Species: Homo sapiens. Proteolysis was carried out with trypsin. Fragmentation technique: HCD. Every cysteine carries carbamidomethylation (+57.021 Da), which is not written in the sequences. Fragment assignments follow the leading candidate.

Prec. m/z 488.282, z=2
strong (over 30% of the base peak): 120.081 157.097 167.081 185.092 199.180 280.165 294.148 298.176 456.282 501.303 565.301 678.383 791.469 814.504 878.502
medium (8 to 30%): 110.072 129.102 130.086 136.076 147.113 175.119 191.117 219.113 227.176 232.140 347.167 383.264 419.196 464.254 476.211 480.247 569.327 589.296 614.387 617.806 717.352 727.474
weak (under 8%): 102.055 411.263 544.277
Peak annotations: 147.113 [y1], 294.148 [y2], 464.254 [y4], 565.301 [y5], 678.383 [y6], 791.469 [y7], 878.502 [y8], 185.092 [b2], 298.176 [b3], 411.263 [b4], 569.327 [b6], 129.102 [y1-H2O], 130.086 [y1-NH3], 501.303 [y5-CH4SO], 614.387 [y6-CH4SO], 727.474 [y7-CH4SO], 814.504 [y8-CH4SO], 167.081 [b2-H2O], 280.165 [b3-H2O], 157.097 [a2], 383.264 [a4], 456.282 [p-CH4SO(2+)], 199.180 [internal LI-CO], 227.176 [internal LI], 419.196 [internal TGIM[Oxidation]]
Proposed peptide: PSLITGIM[Oxidation]K, secure
Calculated mass: 974.5471 Da; Backbone bonds with an ion: 8 of 8; Taxon: Homo sapiens; Measured neutral mass: 974.549 Da